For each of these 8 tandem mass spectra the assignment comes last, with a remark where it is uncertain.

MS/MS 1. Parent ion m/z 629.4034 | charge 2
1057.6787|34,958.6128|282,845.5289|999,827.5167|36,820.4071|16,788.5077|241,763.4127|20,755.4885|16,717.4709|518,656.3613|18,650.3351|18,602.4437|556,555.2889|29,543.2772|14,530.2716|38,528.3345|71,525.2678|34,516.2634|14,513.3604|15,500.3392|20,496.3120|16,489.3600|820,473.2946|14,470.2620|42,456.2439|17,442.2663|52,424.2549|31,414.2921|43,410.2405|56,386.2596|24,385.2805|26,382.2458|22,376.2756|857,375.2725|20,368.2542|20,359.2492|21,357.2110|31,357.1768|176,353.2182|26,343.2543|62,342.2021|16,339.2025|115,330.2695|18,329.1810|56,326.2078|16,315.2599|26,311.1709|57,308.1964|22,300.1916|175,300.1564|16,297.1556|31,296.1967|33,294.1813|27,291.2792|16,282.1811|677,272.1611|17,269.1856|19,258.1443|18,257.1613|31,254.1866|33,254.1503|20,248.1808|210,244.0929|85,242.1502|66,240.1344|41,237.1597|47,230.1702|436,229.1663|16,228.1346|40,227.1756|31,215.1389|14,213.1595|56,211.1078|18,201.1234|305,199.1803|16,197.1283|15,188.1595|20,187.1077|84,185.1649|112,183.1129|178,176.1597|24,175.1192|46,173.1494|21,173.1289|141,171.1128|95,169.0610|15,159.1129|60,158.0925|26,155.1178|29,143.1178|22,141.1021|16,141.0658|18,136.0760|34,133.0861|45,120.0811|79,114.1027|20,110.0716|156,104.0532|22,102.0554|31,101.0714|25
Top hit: LSVLGADLLK(tmt)
Chance of being right: 0.99
PTMs: a TMT 6/10/11-plex tag on K10
Precursor mass error: +1.2 ppm
Intensity explained: 75%
Observed mass: 1256.792 Da
Fragment assignments:
y_6: 845.53
y_1: 376.28
y_2: 489.36
b_3-H2O: 282.18
y_3: 602.44
y_4: 717.47
whole tag: 230.17
b_2: 201.12
y_7: 958.61
y_5: 788.51
b_2-H2O: 183.11
internal LGAD: 357.18
b_3: 300.19
a_2: 173.13
internal VL-CO: 185.16
internal LG: 171.11
internal GAD: 244.09
internal SV: 187.11
internal LGA: 242.15
internal SV-CO: 159.11
internal VL: 213.16
y_6-H2O: 827.52
y_8: 1057.68
internal LL: 227.18
internal SVLG: 357.21
internal LG-CO: 143.12
y_1-NH3: 359.25
b_7: 656.36
internal LL-CO: 199.18
internal DLL: 342.20
internal ADL: 300.16

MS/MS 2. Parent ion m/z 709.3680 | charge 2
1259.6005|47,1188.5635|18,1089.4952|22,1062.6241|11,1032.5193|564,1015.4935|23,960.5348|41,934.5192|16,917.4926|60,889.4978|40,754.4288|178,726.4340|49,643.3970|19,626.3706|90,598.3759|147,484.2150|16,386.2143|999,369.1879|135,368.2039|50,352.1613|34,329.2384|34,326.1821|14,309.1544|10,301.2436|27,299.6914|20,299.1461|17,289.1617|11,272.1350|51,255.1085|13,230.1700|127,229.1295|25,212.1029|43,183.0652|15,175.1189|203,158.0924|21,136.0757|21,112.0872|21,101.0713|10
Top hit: (tmt)-VD(-h2o)SIQYDPNR
Chance of being right: 0.70
Other possibilities: (tmt)-VDS(-h2o)IQYDPNR 0.15
Observed mass: 1416.721 Da
Fragment assignments for the leading candidate:
y_3: 386.21
b_7: 1032.52
y_1: 175.12
b_5: 754.43
a_4: 598.38
y_3-NH3: 369.19
whole tag: 230.17
b_4: 626.37
b_6: 917.49
y_2-NH3: 272.14
y_3-H2O: 368.20
a_5: 726.43
internal PN: 212.10
a_6: 889.50
b_1: 329.24
a_1: 301.24
b_7-NH3: 1015.49
y_9: 1089.50
y_1-NH3: 158.09
Imm-Y: 136.08
Imm-R-NH3: 112.09
y_4-NH3: 484.22
y_2: 289.16
Imm-Q: 101.07

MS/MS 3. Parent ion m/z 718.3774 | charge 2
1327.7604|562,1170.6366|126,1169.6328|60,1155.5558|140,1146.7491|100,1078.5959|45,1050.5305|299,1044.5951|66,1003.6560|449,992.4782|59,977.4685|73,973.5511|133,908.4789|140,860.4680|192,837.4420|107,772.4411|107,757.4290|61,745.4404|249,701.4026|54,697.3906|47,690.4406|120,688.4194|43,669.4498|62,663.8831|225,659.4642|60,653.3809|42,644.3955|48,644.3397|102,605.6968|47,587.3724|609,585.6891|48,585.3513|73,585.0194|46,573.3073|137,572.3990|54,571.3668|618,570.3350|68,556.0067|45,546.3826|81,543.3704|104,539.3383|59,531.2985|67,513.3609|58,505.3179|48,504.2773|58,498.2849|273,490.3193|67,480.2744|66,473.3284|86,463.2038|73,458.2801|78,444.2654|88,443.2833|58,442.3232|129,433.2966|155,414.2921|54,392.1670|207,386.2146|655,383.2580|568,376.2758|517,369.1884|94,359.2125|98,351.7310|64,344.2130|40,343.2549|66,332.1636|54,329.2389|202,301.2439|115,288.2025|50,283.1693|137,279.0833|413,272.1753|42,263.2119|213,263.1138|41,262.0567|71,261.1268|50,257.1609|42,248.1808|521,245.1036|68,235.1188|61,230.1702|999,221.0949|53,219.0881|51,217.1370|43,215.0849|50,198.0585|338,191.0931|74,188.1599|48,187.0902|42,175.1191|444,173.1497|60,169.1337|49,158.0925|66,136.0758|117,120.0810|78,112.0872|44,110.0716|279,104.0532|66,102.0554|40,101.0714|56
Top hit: MM(ox)IALDGTPNK(tmt)
Chance of being right: 0.80
Other possibilities: M(ox)MIALDGTPNK(tmt) 0.15
Observed mass: 1434.740 Da
Fragment assignments for the leading candidate:
whole tag: 230.17
y_3: 587.37
y_1: 376.28
b_2: 279.08
y_5: 745.44
b_3: 392.17
y_6: 860.47
y_7: 973.55
y_10-NH3++: 644.34
b_4: 463.20
y_2: 490.32
y_8: 1044.60
Imm-M: 104.05
b_2-CH4SO: 215.08
y_4: 688.42

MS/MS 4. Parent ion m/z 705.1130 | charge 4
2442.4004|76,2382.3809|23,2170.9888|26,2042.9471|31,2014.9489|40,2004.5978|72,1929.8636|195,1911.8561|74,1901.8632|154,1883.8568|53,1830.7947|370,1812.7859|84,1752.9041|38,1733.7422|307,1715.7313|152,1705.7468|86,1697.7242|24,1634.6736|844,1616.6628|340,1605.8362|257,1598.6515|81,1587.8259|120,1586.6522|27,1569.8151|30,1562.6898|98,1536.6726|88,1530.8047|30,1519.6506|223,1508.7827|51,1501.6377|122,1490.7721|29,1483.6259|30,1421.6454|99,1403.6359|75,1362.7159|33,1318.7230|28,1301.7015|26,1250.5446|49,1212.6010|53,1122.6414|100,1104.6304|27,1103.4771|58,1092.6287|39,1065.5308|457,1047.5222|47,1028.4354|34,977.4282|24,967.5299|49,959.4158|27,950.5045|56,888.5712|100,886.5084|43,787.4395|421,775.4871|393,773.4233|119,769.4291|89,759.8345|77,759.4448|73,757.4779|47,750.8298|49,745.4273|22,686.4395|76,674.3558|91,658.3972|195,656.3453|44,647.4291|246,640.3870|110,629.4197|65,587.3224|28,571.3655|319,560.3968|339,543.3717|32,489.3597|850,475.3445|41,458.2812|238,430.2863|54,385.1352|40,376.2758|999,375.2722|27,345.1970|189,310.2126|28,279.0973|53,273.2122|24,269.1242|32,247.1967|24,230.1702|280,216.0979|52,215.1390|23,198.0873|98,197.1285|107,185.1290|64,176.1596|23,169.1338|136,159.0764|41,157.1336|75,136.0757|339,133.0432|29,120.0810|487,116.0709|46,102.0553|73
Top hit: (tmt)-DLLSEYDFPGDDVPVIAGSALK(tmt) + a calcium ion in place of two protons (+37.947 Da) (site open)
Chance of being right: 0.90
Observed mass: 2816.423 Da
Fragment assignments:
y_1: 376.28
y_2: 489.36
b_12: 1634.67
Imm-F: 120.08
b_7: 1065.53
b_5: 787.44
y_6: 775.49
b_14: 1830.79
b_12-H2O: 1616.66
Imm-Y: 136.08
y_3: 560.40
b_3: 571.37
b_13: 1733.74
whole tag: 230.17
y_14: 1605.84
y_4: 647.43
b_2: 458.28
b_11: 1519.65
b_4: 658.40
b_15: 1929.86
b_1: 345.20
a_15: 1901.86
b_13-H2O: 1715.73
internal VP-CO: 169.13
b_11-H2O: 1501.64
y_14-H2O: 1587.83
b_4-H2O: 640.39
internal VP: 197.13
y_7: 888.57
internal AGS-H2O: 198.09
b_5-H2O: 769.43
a_13: 1705.75
b_14-H2O: 1812.79
y_5-H2O: 686.44
internal IA-CO: 157.13
b_15-H2O: 1911.86
a_5: 759.44
Imm-E: 102.06
y_4-H2O: 629.42
internal IA: 185.13
b_6: 950.50
a_2: 430.29
internal YD: 279.10
b_8: 1212.60
internal AGS: 216.10
y_13: 1508.78
b_7-H2O: 1047.52
y_6-H2O: 757.48
internal SA: 159.08
a_16: 2014.95
y_15: 1752.90
a_3: 543.37
b_16: 2042.95
y_13-H2O: 1490.77
internal PVI: 310.21
b_18: 2170.99

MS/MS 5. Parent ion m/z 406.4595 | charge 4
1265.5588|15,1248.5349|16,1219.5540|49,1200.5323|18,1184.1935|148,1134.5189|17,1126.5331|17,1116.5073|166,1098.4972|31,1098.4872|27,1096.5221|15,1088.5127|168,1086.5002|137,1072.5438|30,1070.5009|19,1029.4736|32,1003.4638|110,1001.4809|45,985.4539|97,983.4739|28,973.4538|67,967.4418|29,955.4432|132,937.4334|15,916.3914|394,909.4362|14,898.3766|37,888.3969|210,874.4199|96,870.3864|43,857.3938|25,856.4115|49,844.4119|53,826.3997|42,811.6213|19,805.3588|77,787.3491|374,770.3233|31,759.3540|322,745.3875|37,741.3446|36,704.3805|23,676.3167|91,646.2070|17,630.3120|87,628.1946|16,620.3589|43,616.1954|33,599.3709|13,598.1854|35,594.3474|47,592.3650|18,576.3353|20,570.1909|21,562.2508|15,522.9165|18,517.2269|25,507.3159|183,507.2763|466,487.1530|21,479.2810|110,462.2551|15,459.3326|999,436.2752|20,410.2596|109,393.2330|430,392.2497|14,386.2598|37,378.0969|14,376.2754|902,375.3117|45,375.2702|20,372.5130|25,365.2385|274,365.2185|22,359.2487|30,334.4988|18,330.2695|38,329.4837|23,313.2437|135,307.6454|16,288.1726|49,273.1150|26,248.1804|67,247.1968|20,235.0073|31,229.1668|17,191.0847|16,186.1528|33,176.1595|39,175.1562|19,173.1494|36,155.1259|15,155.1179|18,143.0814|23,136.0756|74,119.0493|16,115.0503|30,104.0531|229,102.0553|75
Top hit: (tmt)-YNLEELSMK(tmt) plus a calcium ion in place of two protons (+37.947 Da), site not determined
Chance of being right: 0.90
Observed mass: 1621.809 Da
Fragment assignments:
y_1: 376.28
b_2: 507.28
b_1: 393.23
b_5: 916.39
a_1: 365.24
Imm-M: 104.05
a_5: 888.40
y_2: 507.32
a_7: 1088.51
b_7: 1116.51
a_2: 479.28
y_6: 1003.46
y_6-H2O: 985.45
y_5: 874.42
Imm-E: 102.06
Imm-Y: 136.08
y_5-H2O: 856.41
y_3: 594.35
a_6: 1001.48
b_3: 620.36
b_5-H2O: 898.38
b_6: 1029.47
b_7-H2O: 1098.50
y_1-NH3: 359.25
y_5-NH3: 857.39
y_3-H2O: 576.34
a_3: 592.37

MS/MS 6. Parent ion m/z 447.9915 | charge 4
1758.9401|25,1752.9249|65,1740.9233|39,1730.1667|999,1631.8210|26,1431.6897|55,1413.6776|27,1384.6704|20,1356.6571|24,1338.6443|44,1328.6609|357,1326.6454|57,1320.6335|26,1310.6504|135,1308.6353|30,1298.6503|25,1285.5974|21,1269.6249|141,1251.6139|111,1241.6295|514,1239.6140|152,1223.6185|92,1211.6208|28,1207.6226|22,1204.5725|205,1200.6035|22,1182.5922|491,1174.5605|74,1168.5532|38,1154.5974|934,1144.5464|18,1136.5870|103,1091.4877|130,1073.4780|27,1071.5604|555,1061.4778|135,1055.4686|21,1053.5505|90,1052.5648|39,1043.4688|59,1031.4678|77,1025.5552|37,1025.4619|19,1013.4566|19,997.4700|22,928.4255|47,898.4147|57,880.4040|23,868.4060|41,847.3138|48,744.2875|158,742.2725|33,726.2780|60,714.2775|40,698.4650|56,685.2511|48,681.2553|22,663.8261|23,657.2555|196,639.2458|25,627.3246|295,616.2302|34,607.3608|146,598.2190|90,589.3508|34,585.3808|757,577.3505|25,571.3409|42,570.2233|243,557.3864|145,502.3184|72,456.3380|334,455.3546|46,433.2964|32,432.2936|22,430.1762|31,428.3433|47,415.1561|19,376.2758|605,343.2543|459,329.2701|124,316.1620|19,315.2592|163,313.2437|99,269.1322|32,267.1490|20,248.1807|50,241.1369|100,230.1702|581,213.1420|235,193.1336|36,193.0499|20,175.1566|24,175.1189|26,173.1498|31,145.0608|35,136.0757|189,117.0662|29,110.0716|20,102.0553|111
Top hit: (tmt)-IIEIYGPESSGK(tmt) + a calcium ion in place of two protons (+37.947 Da) (site open)
Chance of being right: 0.90
Observed mass: 1787.937 Da
Fragment assignments:
a_8: 1154.60
b_3: 585.38
y_1: 376.28
whole tag: 230.17
a_9: 1241.63
b_8: 1182.59
b_1: 343.25
a_10: 1328.66
b_2: 456.34
y_9: 1204.57
Imm-Y: 136.08
a_1: 315.26
y_4: 607.36
a_3: 557.39
b_9: 1269.62
y_8: 1091.49
Imm-E: 102.06
b_9-H2O: 1251.61
y_3-H2O: 502.32
b_4: 698.47
y_7: 928.43
a_2: 428.34
b_10-H2O: 1338.64
y_4-H2O: 589.35
y_2: 433.30
y_8-H2O: 1073.48
b_11: 1413.68
b_10: 1356.66

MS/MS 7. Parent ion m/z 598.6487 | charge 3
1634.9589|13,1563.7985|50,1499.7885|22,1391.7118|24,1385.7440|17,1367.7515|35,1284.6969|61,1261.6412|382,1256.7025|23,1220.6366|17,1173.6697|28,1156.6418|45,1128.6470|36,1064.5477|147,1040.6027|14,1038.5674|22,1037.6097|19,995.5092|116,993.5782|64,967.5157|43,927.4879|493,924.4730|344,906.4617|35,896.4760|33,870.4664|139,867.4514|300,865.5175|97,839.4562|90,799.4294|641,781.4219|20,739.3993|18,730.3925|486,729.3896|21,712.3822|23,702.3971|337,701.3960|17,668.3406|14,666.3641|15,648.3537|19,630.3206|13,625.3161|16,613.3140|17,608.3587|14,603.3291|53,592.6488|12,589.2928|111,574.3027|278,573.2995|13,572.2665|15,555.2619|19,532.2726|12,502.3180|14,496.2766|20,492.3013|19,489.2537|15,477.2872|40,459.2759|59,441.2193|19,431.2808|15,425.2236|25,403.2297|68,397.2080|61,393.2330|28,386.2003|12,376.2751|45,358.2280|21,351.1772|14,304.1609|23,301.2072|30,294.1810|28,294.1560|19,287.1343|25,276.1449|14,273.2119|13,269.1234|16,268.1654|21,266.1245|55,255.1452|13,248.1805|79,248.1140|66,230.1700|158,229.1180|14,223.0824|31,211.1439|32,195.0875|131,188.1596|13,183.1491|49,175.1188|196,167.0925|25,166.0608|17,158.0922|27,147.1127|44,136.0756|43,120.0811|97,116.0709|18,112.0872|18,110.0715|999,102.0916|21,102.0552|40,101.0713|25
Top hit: (tmt)-AGTN(deam)GVHGAPLGEVER
Chance of being right: 0.99
PTMs: a TMT 6/10/11-plex tag on the N-terminus and deamidation on N4
Precursor mass error: -1.6 ppm
Intensity explained: 77%
Observed mass: 1792.924 Da
Fragment assignments:
Imm-H: 110.07
y_7: 799.43
y_9: 927.49
b_6: 730.39
b_8: 924.47
a_6: 702.40
b_7: 867.45
b_4: 574.30
y_1: 175.12
whole tag: 230.17
y_10: 1064.55
y_8: 870.47
internal HG: 195.09
b_9: 995.51
y_5: 589.29
a_7: 839.46
y_3: 403.23
internal PLGE: 397.21
b_3: 459.28
internal HGA: 266.12
b_11++: 603.33
internal PL-CO: 183.15
a_9: 967.52
Imm-E: 102.06
b_8-H2O: 906.46
a_8: 896.48
internal PL: 211.14
b_1: 301.21
y_1-NH3: 158.09
internal HG-CO: 167.09
b_7-H2O++: 425.22
y_2-NH3: 287.13
b_13: 1391.71
b_6-H2O: 712.38
y_2: 304.16
internal PLG: 268.17
b_2: 358.23
y_7-H2O: 781.42
internal PLGEV: 496.28
internal GVH: 294.16
Imm-R-NH3: 112.09
b_5-H2O: 613.31
y_12: 1220.64
internal PLGEVE: 625.32
y_5-NH3: 572.27
a_3: 431.28
b_9-H2O++: 489.25
internal EV: 229.12
internal GVHG: 351.18
y_13++: 668.34
a_1: 273.21
y_4: 532.27
precursor-H2O+++: 592.65
y_3-NH3: 386.20

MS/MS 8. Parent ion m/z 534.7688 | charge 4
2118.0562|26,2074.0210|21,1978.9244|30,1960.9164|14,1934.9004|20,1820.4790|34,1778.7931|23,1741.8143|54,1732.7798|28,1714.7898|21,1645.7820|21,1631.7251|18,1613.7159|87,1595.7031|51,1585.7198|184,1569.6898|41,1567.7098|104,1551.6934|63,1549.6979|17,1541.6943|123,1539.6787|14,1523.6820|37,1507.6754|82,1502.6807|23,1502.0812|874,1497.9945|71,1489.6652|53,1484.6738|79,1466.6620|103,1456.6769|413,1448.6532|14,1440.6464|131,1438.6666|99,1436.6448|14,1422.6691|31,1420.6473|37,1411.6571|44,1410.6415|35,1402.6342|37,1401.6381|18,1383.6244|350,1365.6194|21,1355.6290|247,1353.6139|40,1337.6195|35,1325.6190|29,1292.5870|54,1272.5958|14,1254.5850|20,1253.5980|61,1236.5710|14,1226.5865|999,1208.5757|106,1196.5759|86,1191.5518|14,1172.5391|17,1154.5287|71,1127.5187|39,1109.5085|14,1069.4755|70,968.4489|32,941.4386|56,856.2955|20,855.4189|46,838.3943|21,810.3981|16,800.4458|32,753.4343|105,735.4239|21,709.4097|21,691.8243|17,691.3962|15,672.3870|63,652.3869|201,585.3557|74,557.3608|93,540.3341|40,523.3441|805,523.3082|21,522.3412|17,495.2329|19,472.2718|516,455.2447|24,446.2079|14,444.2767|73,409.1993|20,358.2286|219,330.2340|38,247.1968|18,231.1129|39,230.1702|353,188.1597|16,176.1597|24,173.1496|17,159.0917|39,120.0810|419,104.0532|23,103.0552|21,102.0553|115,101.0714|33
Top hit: (tmt)-QNISQMWVETEFK(tmt) plus a calcium ion in place of two protons (+37.947 Da), site not determined
Chance of being right: 0.90
Observed mass: 2135.046 Da
Fragment assignments:
y_2: 523.34
b_2: 472.27
Imm-F: 120.08
a_10: 1456.68
whole tag: 230.17
b_9: 1383.62
a_9: 1355.63
b_1: 358.23
y_3: 652.39
a_11: 1585.72
Imm-E: 102.06
y_4: 753.43
b_10-H2O: 1466.66
a_3: 557.36
b_11: 1613.72
b_10: 1484.67
b_3: 585.36
a_2: 444.28
y_10: 1551.69
b_4: 672.39
b_11-H2O: 1595.70
Imm-W: 159.09
a_1: 330.23
Imm-Q: 101.07
b_5: 800.45
b_2-NH3: 455.24
Imm-M: 104.05
y_4-H2O: 735.42
b_9-H2O: 1365.62

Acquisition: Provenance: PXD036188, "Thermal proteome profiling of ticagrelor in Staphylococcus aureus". The sample derives from Staphylococcus aureus. Digested with trypsin. Spectra were acquired on Q Exactive.